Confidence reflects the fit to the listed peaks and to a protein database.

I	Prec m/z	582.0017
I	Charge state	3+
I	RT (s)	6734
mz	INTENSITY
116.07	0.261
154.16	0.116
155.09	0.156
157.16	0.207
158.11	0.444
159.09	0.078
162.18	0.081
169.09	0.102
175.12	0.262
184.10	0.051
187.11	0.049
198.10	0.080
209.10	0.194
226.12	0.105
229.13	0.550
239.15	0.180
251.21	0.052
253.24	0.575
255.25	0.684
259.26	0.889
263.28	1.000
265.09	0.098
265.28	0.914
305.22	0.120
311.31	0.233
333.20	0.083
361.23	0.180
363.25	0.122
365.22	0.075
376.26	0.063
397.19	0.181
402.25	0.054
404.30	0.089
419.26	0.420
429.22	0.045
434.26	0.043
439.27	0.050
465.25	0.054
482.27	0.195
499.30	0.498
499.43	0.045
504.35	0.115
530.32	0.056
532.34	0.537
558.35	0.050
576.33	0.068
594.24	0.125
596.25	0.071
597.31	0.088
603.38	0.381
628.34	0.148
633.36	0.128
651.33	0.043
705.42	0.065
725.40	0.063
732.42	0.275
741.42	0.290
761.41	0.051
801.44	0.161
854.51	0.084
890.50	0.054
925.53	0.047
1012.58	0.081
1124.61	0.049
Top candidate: [TMTpro]-NLAESALLEPQVR
Estimated probability: 99%
Monoisotopic mass: 1742.9851 Da
Bonds covered: 11 of 12
Precursor neutral mass: 1742.983 Da
Identified fragments: y1 (175.12) | y3 (402.25) | y4 (499.30) | y5 (628.34) | y6 (741.42) | y7 (854.51) | y8 (925.53) | y9 (1012.58) | b1 (419.26) | b2 (532.34) | b3 (603.38) | b4 (732.42) | b6 (890.50) | y4-NH3 (482.27) | y10-NH3 (1124.61) | b5-H2O (801.44) | a2 (504.35) | precursor-NH3+++ (576.33) | whole tag (305.22)

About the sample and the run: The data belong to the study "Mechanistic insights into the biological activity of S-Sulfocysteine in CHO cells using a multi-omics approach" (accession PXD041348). Taxonomy: Cricetulus griseus. The sample: run type: fraction series; strain: CHO-K1 GS; material: cells; extract: tryptic peptides, high pH reversed-phase fraction; fraction: fraction 2. The enzyme used for digestion was trypsin. MS instrument: timsTOF Pro.